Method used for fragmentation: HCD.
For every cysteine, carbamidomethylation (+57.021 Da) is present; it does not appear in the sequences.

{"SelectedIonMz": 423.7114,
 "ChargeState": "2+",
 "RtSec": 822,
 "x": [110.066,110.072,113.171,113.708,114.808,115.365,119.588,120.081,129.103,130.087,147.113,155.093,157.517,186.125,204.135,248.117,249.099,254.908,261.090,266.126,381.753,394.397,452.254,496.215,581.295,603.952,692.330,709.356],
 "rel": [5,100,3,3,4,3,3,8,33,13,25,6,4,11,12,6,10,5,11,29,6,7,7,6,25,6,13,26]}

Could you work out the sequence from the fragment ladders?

With a charge of 2+, the precursor at m/z 423.7114 amounts to 845.408 Da as a neutral molecule.

With water plus a proton (19.018) as the starting point, the y ladder from the C-terminus reads:
y1 147.113: +128.095 = K
y2 204.135: +57.022 = G
y4 452.254: +248.119 = possibly F + T (order not shown)
y5 581.295: +129.041 = E
y6 709.356: +128.061 = Q
Going from the last y ion to the whole peptide (MH+): 137.06 = H

b ladder, starting at 1.007 for a proton, read from the N-terminus:
b2 266.126: +265.119 = possibly H + Q (order not shown)
b4 496.215: +230.089 = possibly E + T, or M + V (order not shown)
Interval from the last b ion to the full peptide (MH+ less H2O): 332.19 = an unassigned stretch

Between the cleavages of b 496.215 and y 452.254, by the precursor mass: 101.05 = T
Between the cleavages of b 496.215 and y 204.135, by the precursor mass: 147.07 = F

For the matched peptide, HQETFGK, the calculated mass is 845.403 Da.

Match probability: 0.99
Interpreted peaks: 110.072 is imm H, 120.081 is imm F, 129.103 is y1-H2O, 130.087 is y1-NH3, 147.113 is y1, 186.125 is y2-H2O, 204.135 is y2, 248.117 is b2-H2O, 249.099 is b2-NH3, 266.126 is b2, 452.254 is y4, 496.215 is b4, 581.295 is y5, 692.330 is y6-NH3, 709.356 is y6